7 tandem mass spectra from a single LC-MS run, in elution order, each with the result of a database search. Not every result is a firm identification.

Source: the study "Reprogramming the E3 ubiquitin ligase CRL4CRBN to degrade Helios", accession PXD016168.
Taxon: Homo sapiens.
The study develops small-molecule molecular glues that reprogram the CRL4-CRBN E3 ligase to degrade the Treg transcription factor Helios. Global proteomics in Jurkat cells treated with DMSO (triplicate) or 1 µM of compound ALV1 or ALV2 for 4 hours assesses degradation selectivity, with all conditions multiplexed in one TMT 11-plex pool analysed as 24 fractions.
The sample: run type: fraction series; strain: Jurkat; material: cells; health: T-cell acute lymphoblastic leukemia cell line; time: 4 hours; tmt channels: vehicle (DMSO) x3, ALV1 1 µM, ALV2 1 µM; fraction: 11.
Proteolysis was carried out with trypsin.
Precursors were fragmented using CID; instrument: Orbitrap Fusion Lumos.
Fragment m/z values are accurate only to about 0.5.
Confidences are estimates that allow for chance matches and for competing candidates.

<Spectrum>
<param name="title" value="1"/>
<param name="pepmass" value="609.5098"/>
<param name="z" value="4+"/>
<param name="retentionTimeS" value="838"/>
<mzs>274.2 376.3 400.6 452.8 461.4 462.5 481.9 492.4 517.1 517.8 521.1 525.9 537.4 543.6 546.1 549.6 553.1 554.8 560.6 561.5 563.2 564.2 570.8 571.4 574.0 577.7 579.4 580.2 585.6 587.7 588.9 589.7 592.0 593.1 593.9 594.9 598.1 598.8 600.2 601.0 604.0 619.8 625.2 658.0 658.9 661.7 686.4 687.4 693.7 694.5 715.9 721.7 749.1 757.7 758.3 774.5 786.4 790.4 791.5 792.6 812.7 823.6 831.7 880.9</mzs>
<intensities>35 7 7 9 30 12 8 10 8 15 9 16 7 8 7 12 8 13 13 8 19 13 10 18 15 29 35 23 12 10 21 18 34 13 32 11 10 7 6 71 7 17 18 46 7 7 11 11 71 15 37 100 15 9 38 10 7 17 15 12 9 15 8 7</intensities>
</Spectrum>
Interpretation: [+229.1629]-M[+15.9949]SDPNMEAN[+0.9840]SHYGHNDDVR
How sure: 0.45
Runners-up: [+229.1629]-M[+15.9949]SDPNMEANSHYGHN[+0.9840]DDVR 0.20; [+229.1629]-MSDPNM[+15.9949]EAN[+0.9840]SHYGHNDDVR 0.15
The doubt is over which residue is modified.
Explained peaks, taking the likeliest candidate:
| m/z | ion |
|---|---|
| 274.2 | y2+ |
| 658.0 | y11++ |
| 693.7 | y12++ |
| 823.6 | y14++ |
| 579.4 | b3+ |
| 790.4 | b5+ |
| 721.7 | b17+++ or b11-H2O++ |

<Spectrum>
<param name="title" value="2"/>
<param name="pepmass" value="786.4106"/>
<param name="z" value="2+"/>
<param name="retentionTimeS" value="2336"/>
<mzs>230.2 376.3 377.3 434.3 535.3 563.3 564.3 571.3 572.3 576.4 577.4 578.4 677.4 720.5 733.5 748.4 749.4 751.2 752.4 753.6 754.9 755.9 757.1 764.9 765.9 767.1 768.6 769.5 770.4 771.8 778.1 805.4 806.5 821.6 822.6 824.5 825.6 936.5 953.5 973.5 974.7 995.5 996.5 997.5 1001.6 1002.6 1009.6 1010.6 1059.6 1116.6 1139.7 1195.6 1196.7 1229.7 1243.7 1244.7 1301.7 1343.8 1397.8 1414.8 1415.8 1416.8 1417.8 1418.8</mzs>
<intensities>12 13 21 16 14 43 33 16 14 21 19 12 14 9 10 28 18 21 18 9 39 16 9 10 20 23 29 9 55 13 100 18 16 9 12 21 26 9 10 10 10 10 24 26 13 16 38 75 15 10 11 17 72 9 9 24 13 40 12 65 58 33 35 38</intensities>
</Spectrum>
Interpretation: [+229.1629]-FGQ[+0.9840]GGAGPVGGQGPR
How sure: 0.95
Protein: Splicing factor, proline- and glutamine-rich (SFPQ, P23246)
Explained peaks:
| m/z | ion |
|---|---|
| 571.3 | y6+ |
| 824.5 | y9+ |
| 1009.6 | y12+ |
| 1195.6 | y14+ |
| 377.3 | b1+ |
| 434.3 | b2+ |
| 563.3 | b3+ |
| 677.4 | b5+ |
| 748.4 | b6+ |
| 805.4 | b7+ |
| 1001.6 | b9+ |
| 1243.7 | b12+ |
| 1397.8 | b14+ |
| 535.3 | a3+ |
| 720.5 | a6+ |
| 973.5 | a9+ |
| 749.4 | b6+ iso1 |

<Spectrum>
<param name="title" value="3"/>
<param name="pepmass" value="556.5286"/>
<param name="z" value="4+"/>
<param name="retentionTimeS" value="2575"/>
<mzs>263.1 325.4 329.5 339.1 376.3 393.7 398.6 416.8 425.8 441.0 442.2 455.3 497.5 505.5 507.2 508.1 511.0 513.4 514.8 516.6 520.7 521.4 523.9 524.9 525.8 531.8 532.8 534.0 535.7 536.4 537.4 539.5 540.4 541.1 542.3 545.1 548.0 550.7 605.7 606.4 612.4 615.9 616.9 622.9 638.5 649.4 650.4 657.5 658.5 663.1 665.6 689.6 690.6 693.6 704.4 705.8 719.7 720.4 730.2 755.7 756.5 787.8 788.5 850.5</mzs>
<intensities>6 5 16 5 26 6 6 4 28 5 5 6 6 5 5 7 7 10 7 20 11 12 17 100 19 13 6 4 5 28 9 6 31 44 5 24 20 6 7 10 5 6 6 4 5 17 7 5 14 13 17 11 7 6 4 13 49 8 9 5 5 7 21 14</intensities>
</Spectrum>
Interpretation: [+229.1629]-YC[+57.0215]Q[+0.9840]RPC[+57.0215]DNLHLC[+57.0215]K[+229.1629]
How sure: 0.55
Runners-up: [+229.1629]-YC[+57.0215]QRPC[+57.0215]DN[+0.9840]LHLC[+57.0215]K[+229.1629] 0.25
The doubt is over which residue is modified.
Explained peaks, taking the likeliest candidate:
| m/z | ion |
|---|---|
| 376.3 | y1+ |
| 536.4 | y2+ |
| 649.4 | y3+ |
| 693.6 | y9++ |
| 663.1 | b8++ |
| 719.7 | b9++ |
| 537.4 | y2+ iso1 |
| 650.4 | y3+ iso1 |

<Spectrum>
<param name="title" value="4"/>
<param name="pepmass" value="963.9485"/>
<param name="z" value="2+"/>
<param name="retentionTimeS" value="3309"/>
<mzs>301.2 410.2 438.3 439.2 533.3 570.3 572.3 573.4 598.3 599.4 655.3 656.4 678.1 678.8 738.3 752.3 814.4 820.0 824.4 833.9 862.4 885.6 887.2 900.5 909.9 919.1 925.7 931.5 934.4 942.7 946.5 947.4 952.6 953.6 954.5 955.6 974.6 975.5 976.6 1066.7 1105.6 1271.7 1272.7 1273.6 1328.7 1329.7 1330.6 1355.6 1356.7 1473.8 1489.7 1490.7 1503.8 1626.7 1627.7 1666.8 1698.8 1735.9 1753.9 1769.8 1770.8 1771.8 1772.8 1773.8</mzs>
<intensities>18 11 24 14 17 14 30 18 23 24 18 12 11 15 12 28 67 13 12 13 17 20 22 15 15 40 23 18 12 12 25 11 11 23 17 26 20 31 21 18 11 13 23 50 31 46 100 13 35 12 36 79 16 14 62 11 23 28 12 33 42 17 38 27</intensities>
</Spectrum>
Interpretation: [+229.1629]-AHC[+57.0215]GPAELC[+57.0215]EFYSR selected as M+1
How sure: 0.80
Explained peaks:
| m/z | ion |
|---|---|
| 572.3 | y4+ |
| 974.6 | y7+ |
| 1271.7 | y10+ |
| 1328.7 | y11+ |
| 301.2 | b1+ |
| 438.3 | b2+ |
| 598.3 | b3+ |
| 655.3 | b4+ |
| 752.3 | b5+ |
| 952.6 | b7+ |
| 533.3 | b8++ |
| 934.4 | b7-H2O+ |
| 410.2 | a2+ |
| 570.3 | a3+ |

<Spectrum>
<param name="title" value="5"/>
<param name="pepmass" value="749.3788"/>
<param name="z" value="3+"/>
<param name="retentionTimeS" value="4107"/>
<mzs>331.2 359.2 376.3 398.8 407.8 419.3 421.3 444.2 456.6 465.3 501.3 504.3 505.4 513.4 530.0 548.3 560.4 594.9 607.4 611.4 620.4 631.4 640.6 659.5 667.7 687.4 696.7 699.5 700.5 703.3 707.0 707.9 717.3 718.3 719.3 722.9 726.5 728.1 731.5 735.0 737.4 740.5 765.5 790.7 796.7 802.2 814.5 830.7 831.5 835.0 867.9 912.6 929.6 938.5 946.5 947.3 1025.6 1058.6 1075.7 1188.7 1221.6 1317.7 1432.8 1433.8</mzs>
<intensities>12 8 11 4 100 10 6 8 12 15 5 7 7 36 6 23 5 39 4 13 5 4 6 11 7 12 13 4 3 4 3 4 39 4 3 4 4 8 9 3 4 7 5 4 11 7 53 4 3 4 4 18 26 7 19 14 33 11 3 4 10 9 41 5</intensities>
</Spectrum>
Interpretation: [+229.1629]-EAAGEGPALYEDPPDQ[+0.9840]K[+229.1629]
How sure: 0.95
Protein: DNA repair nuclease/redox regulator APEX1 (APEX1, P27695)
Explained peaks:
| m/z | ion |
|---|---|
| 376.3 | y1+ |
| 620.4 | y3+ |
| 814.5 | y5+ |
| 407.8 | y5++ |
| 929.6 | y6+ |
| 465.3 | y6++ |
| 1058.6 | y7+ |
| 530.0 | y7++ |
| 1221.6 | y8+ |
| 611.4 | y8++ |
| 501.3 | b3+ |
| 687.4 | b5+ |
| 912.6 | b8+ |
| 1025.6 | b9+ |
| 513.4 | b9++ |
| 1188.7 | b10+ |
| 594.9 | b10++ |
| 1317.7 | b11+ |
| 1432.8 | b12+ |
| 765.5 | b13++ |
| 699.5 | y4-H2O+ |
| 726.5 | b6-H2O+ |
| 504.3 | b9-H2O++ |
| 707.9 | b12-H2O++ |
| 717.3 | b12++ or y4+ |
| 1433.8 | b12+ iso1 |

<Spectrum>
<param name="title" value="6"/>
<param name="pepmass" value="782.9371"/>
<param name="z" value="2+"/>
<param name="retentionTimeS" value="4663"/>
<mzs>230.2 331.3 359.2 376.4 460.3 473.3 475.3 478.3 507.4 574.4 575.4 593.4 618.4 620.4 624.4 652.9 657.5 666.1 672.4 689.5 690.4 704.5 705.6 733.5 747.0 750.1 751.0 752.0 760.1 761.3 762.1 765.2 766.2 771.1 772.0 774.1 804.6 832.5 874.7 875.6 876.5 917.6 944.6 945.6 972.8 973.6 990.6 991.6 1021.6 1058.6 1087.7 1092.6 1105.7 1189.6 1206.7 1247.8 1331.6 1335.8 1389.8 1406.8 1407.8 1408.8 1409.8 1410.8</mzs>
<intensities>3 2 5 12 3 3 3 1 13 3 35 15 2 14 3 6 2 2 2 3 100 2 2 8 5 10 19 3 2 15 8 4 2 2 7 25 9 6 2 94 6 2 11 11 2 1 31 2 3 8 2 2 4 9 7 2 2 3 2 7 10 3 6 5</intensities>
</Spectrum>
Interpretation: [+229.1629]-ETDN[+0.9840]AAIIMK[+229.1629]
How sure: 0.99
Protein: Glia maturation factor gamma (GMFG, O60234)
Explained peaks:
| m/z | ion |
|---|---|
| 376.4 | y1+ |
| 507.4 | y2+ |
| 620.4 | y3+ |
| 733.5 | y4+ |
| 804.6 | y5+ |
| 875.6 | y6+ |
| 990.6 | y7+ |
| 1105.7 | y8+ |
| 1206.7 | y9+ |
| 359.2 | b1+ |
| 460.3 | b2+ |
| 575.4 | b3+ |
| 690.4 | b4+ |
| 761.3 | b5+ |
| 832.5 | b6+ |
| 945.6 | b7+ |
| 1058.6 | b8+ |
| 1189.6 | b9+ |
| 1087.7 | y8-H2O+ |
| 672.4 | b4-H2O+ |
| 331.3 | a1+ |
| 774.1 | p-H2O++ |
| 876.5 | y6+ iso1 |
| 991.6 | y7+ iso1 |

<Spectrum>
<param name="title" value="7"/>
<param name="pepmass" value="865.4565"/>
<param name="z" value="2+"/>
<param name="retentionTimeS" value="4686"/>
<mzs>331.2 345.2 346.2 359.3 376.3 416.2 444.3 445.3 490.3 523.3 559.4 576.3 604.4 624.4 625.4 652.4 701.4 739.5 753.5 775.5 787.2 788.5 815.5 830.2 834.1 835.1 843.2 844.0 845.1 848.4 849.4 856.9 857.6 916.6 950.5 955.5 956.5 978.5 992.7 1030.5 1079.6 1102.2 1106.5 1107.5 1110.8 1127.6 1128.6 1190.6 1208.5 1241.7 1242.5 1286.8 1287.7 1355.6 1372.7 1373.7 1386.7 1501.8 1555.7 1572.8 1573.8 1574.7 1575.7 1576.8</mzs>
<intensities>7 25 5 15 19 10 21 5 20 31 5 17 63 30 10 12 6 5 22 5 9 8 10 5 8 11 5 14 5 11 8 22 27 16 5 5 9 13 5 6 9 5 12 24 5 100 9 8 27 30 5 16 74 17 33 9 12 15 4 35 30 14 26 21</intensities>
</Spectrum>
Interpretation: [+229.1629]-DVPAYSQ[+0.9840]DTFK[+229.1629]
How sure: 0.95
Protein: Dolichyl-diphosphooligosaccharide--protein glycosyltransferase subunit 1 (RPN1, P04843)
Explained peaks:
| m/z | ion |
|---|---|
| 376.3 | y1+ |
| 523.3 | y2+ |
| 624.4 | y3+ |
| 739.5 | y4+ |
| 955.5 | y6+ |
| 1286.8 | y9+ |
| 345.2 | b1+ |
| 444.3 | b2+ |
| 775.5 | b5+ |
| 1106.5 | b8+ |
| 359.3 | y1-NH3+ |
| 1190.6 | b9-NH3+ |
| 416.2 | a2+ |
| 445.3 | b2+ iso1 |
| 625.4 | y3+ iso1 |